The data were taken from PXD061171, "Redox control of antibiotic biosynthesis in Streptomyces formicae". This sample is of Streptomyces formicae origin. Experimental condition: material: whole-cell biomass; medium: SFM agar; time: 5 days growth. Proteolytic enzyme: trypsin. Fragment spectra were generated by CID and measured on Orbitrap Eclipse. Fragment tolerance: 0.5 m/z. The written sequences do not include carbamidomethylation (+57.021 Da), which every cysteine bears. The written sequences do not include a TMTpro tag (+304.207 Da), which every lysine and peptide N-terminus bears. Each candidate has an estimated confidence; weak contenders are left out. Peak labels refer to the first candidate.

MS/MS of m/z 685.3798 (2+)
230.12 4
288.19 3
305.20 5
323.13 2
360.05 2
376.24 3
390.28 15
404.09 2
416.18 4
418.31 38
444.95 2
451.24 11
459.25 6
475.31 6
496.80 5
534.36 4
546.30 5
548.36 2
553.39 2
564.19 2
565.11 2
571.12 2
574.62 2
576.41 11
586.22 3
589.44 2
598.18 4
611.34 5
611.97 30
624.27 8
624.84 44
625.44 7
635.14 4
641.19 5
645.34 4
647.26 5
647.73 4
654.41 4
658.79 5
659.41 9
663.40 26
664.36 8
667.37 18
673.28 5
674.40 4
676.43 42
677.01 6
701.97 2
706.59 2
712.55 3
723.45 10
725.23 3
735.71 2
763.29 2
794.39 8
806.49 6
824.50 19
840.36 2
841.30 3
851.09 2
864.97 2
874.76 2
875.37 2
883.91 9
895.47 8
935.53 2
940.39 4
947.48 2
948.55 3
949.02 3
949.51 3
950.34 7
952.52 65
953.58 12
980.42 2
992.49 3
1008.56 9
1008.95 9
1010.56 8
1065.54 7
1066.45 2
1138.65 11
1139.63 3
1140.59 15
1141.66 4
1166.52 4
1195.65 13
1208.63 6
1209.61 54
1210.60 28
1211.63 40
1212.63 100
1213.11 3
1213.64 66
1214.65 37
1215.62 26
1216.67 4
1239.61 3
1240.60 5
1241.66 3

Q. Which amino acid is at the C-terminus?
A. The residue is arginine (R).

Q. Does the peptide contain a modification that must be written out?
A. No, nothing to report.

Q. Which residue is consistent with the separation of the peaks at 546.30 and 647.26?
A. Observed 100.96, residue mass 101.05, matched to threonine (T).

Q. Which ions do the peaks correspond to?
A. 390.28 = a1; 418.31 = b1; 475.31 = b2; 546.30 = y4; 548.36 = a3; 576.41 = b3; 647.26 = y5; 676.43 = precursor-H2O(2+); 723.45 = b4; 794.39 = y6; 806.49 = b5-H2O; 824.50 = b5; 895.47 = y7; 935.53 = y8-NH3; 952.52 = y8; 953.58 = y8 iso1; 992.49 = b6-H2O; 1010.56 = b6; 1138.65 = b7; 1139.63 = b7 iso1; 1195.65 = b8

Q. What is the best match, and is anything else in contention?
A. IGTFTWQGR
Confidence in the match: firm, 99%
Could also be: none found

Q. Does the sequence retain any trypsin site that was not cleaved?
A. None.

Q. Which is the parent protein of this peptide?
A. Putative RNA polymerase sigma factor (KY5_4536c, A0A291QDJ5), residues 150 to 158.